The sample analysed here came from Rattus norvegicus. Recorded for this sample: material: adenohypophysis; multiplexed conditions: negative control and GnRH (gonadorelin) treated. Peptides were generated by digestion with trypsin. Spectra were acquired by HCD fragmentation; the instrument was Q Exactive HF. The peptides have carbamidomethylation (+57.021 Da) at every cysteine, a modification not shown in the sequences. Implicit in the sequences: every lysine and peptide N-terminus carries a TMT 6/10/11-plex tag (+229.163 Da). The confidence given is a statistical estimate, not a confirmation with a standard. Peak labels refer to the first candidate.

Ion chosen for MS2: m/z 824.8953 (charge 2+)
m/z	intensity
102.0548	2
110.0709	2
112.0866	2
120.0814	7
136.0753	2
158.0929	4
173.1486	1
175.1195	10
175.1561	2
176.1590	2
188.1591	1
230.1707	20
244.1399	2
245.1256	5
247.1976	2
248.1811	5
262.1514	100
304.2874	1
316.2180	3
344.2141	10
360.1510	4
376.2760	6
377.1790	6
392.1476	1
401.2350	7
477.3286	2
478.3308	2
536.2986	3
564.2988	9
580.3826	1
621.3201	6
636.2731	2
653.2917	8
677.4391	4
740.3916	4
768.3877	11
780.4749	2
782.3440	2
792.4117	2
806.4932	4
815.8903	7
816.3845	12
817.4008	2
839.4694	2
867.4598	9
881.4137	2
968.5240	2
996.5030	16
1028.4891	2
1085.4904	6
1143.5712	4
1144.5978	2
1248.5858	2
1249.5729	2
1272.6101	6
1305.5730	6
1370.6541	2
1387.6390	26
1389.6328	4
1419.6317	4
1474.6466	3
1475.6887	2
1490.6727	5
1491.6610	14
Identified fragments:
| m/z | ion |
|---|---|
| 175.1195 | y1+ |
| 262.1514 | y2+ |
| 377.1790 | y3+ |
| 653.2917 | y5+ |
| 1085.4904 | y9+ |
| 1305.5730 | y11+ |
| 344.2141 | b1+ |
| 401.2350 | b2+ |
| 564.2988 | b3+ |
| 621.3201 | b4+ |
| 768.3877 | b5+ |
| 867.4598 | b6+ |
| 996.5030 | b7+ |
| 1143.5712 | b8+ |
| 1272.6101 | b9+ |
| 1387.6390 | b10+ |
| 158.0929 | y1-NH3+ |
| 244.1399 | y2-H2O+ |
| 245.1256 | y2-NH3+ |
| 360.1510 | y3-NH3+ |
| 316.2180 | a1+ |
| 536.2986 | a3+ |
| 740.3916 | a5+ |
| 815.8903 | prec-H2O++ |
| 816.3845 | prec-NH3++ |
| 392.1476 | int. FED |
| 102.0548 | imm(E) |
| 112.0866 | imm(R-NH3) |
| 120.0814 | imm(F) |
| 136.0753 | imm(Y) |
| 230.1707 | intact tag |
Putative peptide: NGYGFVEFEDSR - near certain
Modifications: only the fixed ones; Elemental formula: C71[13C]4H106N17[15N]O24; Error: +1.7 ppm; Share of listed intensity explained: 78%; Protein: Serine/arginine-rich splicing factor 6 (Srsf6, G3V6S8)